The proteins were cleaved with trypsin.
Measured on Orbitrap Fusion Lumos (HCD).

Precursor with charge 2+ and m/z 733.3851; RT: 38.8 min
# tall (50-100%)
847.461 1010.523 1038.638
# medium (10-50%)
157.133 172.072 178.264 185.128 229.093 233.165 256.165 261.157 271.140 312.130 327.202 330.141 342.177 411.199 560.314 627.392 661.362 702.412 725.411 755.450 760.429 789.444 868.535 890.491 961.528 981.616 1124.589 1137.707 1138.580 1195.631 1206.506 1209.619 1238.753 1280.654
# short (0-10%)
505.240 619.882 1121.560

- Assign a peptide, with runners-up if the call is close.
  GNVAYATSTGGIINK
Confidence: 99%

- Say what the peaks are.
  b2 (172.07), y2 (261.16), b3 (271.14), b4 (342.18), b5 (505.24), y7 (702.41), y8 (789.44), y9 (890.49), y10 (961.53), y11 (1124.59), y12 (1195.63)
Probably co-isolated: IAAAQYSVTGSAVAR, 2+, precursor 732.89. Ions: b2 (185.13), b3 (256.17), b4 (327.20), y6 (560.31), y7 (661.36), y8 (760.43), y9 (847.46), y10 (1010.52), y11 (1138.58), y12 (1209.62), y13 (1280.65)